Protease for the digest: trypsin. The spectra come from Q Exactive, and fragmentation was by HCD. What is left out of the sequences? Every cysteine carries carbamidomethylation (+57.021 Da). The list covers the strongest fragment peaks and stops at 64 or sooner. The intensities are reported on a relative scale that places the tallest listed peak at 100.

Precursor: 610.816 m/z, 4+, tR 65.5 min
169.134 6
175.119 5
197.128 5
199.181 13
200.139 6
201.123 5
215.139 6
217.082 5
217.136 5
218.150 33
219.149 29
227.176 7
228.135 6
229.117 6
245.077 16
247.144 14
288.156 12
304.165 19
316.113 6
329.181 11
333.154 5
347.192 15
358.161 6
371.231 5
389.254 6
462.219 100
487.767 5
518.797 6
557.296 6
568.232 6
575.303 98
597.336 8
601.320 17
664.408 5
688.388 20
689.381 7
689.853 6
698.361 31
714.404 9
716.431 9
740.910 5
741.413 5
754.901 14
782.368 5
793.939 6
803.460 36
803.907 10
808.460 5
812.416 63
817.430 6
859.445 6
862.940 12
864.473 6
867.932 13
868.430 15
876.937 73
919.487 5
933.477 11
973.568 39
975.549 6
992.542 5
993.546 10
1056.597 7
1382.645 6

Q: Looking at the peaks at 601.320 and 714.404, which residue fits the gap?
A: Here the gap is 113.084, a match for leucine or isoleucine (L/I) with its residue mass of 113.084.

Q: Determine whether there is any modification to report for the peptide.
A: Yes. To report: deamidation on N18.

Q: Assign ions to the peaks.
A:
- y2 +AK, 218.150
- y3 +E, 347.192
- y4 +N(deam), 462.219
- y5 +L, 575.303
- y5++, 288.156
- y6 +L, 688.388
- y7 +E, 817.430
- b3 +KLE, 371.231
- b5 +TE, 601.320
- b6 +L, 714.404
- b9 +QTL, 1056.597
- b10++ +H, 597.336
- b12++ +SD, 698.361
- b13++ +L, 754.901
- b14++ +D, 812.416
- b15++ +E, 876.937
- b16++ +L, 933.477
- y2-H2O, 200.139
- y2-NH3, 201.123
- y3-H2O, 329.181
- y5-H2O, 557.296
- b12-NH3++, 689.853
- b14-NH3++, 803.907
- b15-H2O++, 867.932
- b15-NH3++, 868.430
- internal-TL-H2O, 197.128
- internal-LL-CO, 199.181
- internal-TL, 215.139
- internal-DE-CO, 217.082
- internal-LL, 227.176
- internal-DL, 229.117
- internal-DE, 245.077
- internal-N(deam)EA, 316.113
- internal-LDE, 358.161

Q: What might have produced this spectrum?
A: KLETELQTLHSDLDELLN(deam)EAK
Estimated probability: 0.99

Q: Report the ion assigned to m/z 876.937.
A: Peak m/z 876.937 -> b15++: the first 15 residues (KLETELQTLHSDLDE), charge 2+.

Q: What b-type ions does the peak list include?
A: b3, b5, b6, b9, b10, b12, b13, b14, b15 and b16.

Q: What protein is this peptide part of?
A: Myosin heavy chain, muscle (PSYICH_LOCUS1747, A0A9P0CBR1), residues 1726 to 1746.

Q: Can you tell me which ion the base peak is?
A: m/z: 462.219 | Ion: y4 | Description: the last 4 residues (NEAK), charge 1+